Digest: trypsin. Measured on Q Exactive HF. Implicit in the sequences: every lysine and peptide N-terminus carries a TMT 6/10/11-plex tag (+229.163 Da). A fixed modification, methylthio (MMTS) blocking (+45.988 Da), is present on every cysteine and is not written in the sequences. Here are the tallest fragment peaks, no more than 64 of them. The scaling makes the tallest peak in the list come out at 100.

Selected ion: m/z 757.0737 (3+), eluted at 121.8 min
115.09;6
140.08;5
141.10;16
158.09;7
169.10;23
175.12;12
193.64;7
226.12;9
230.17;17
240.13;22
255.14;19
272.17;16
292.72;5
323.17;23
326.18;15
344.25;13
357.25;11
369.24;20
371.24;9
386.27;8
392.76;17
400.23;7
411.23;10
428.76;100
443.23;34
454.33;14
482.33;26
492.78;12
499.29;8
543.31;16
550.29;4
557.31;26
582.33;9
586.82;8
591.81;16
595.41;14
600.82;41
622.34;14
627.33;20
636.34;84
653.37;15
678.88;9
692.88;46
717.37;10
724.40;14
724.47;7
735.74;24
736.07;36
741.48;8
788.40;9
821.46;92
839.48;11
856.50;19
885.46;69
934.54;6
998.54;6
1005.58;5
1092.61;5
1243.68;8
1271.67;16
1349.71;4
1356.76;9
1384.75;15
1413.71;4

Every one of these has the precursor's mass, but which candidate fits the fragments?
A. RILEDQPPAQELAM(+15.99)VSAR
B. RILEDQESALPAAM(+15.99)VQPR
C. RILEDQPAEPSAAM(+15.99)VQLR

Which one? B, RILEDQESALPAAM(+15.99)VQPR.

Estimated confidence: confident, 99%
Peak annotations:
m/z 175.12: y1
m/z 272.17: y2
m/z 400.23: y3
m/z 499.29: y4
m/z 717.37: y6
m/z 788.40: y7
m/z 885.46: y8
m/z 443.23: y8++
m/z 998.54: y9
m/z 1413.71: y13
m/z 386.27: b1
m/z 193.64: b1++
m/z 741.48: b4
m/z 371.24: b4++
m/z 856.50: b5
m/z 428.76: b5++
m/z 492.78: b6++
m/z 557.31: b7++
m/z 600.82: b8++
m/z 1271.67: b9
m/z 636.34: b9++
m/z 1384.75: b10
m/z 692.88: b10++
m/z 158.09: y1-NH3
m/z 255.14: y2-NH3
m/z 582.33: y5-CH4SO
m/z 653.37: y6-CH4SO
m/z 821.46: y8-CH4SO
m/z 411.23: y8-CH4SO++
m/z 934.54: y9-CH4SO
m/z 1005.58: y10-CH4SO
m/z 1092.61: y11-CH4SO
m/z 1349.71: y13-CH4SO
m/z 482.33: b2-NH3
m/z 595.41: b3-NH3
m/z 839.48: b5-NH3
m/z 591.81: b8-H2O++
m/z 627.33: b9-H2O++
m/z 1243.68: a9
m/z 1356.76: a10
m/z 735.74: prec-CH4SO+++
m/z 141.10: internal PA-CO
m/z 169.10: internal PA
m/z 226.12: internal QP
m/z 240.13: internal PAA
m/z 230.17: whole tag
m/z 736.07: prec-CH4SO+++ isotope